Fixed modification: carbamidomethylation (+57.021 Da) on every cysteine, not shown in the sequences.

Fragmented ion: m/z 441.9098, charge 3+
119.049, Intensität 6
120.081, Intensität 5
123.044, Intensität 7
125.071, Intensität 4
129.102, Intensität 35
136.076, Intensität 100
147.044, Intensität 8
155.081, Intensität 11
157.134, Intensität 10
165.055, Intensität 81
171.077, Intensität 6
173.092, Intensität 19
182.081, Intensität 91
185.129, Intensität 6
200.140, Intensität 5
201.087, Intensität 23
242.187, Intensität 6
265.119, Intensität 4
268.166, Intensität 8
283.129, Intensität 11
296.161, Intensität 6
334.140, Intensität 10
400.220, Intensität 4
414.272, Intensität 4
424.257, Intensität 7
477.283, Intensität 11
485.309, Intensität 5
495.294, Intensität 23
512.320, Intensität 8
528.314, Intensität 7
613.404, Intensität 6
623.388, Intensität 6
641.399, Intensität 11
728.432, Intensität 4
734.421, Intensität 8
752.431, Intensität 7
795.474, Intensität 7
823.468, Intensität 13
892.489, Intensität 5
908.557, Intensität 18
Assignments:
  182.081 y1
  283.129 y2
  201.087 b2
  641.399 b6
  265.119 y2-H2O
  296.161 b3-H2O
  424.257 b4-H2O
  495.294 b5-H2O
  623.388 b6-H2O
  752.431 b7-H2O
  823.468 b8-H2O
  173.092 a2
  613.404 a6
  157.134 int(AI-CO)
  185.129 int(AI)
  200.140 int(KA)
  242.187 int(IK)
  400.220 int(AKEA)
  136.076 imm Y
Best candidate: EAIKAKEALSTY (confidence 90%)
Chemical formula: C59H98N14O20; Calculated monoisotopic mass: 1322.7082 Da; Matched intensity: 58%; Bond coverage: 4 of 11; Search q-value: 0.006; Organism: Caenorhabditis elegans; Order not shown by the fragments: E1-A2, I3-K6, E7-S10

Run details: The sample was prepared from Caenorhabditis elegans. Sample details: strain: syp-4::ha(ie29); gfp::cosa-1(meIs8); genotype: HA-tagged SYP-4, GFP-tagged COSA-1; material: meiotic nuclei from germline; time: young adult (48 hours after L1); medium: peptone-enriched nematode growth medium with E. coli OP50; treatment: bait: anti-HA antibody (SYP-4::HA); extract: anti-HA immunoprecipitation, in-gel digestion. Enzyme used for proteolysis: chymotrypsin.